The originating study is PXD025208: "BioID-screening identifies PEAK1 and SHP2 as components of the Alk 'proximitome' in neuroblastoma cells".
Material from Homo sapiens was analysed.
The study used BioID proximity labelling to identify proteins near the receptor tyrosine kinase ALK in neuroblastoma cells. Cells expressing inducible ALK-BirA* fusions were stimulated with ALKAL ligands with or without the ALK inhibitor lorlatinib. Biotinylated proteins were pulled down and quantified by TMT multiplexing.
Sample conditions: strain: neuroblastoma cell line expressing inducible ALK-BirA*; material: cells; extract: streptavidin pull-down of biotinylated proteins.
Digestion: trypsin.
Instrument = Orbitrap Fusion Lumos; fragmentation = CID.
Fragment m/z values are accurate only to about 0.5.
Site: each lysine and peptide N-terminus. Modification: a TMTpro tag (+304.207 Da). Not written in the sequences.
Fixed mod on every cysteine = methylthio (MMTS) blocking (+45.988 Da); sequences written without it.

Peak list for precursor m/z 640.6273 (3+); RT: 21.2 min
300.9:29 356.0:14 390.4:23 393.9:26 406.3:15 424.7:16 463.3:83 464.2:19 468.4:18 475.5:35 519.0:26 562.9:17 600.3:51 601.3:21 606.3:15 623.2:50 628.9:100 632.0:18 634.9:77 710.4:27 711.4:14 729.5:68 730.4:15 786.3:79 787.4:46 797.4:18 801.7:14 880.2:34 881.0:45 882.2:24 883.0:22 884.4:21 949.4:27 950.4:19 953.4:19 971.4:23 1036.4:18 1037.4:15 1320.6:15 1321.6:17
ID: SSSGSSSSYGQ(+0.98)HGSGSR
Confidence: probable, 90%
PTMs: deamidation on Q11
Molecular formula: C69[13C]7H119N23[15N]2O33
Calculated mass: 1918.8578 Da
Mass error: +1.2 ppm
Intensity explained: 68%
Backbone bonds with an ion: 10 of 16
From protein: Hornerin (HRNR, Q86YZ3)
Observed mass: 1918.860 Da
Order not fixed by the main ion series: S1-G4, G10-Q11, G15-R17
Fragment ions: 406.3 y(4) | 463.3 y(5) | 600.3 y(6) | 300.9 y(6)^2 | 786.3 y(8) | 393.9 y(8)^2 | 949.4 y(9) | 475.5 y(9)^2 | 1036.4 y(10) | 519.0 y(10)^2 | 623.2 b(4) | 710.4 b(5) | 797.4 b(6) | 884.4 b(7) | 971.4 b(8) | 1320.6 b(11) | 729.5 b(12)^2 | 801.7 b(14)^2 | 953.4 b(8)-H2O | 634.9 precursor-H2O^3 | 464.2 y(5) 13C | 601.3 y(6) 13C | 787.4 y(8) 13C | 950.4 y(9) 13C | 1037.4 y(10) 13C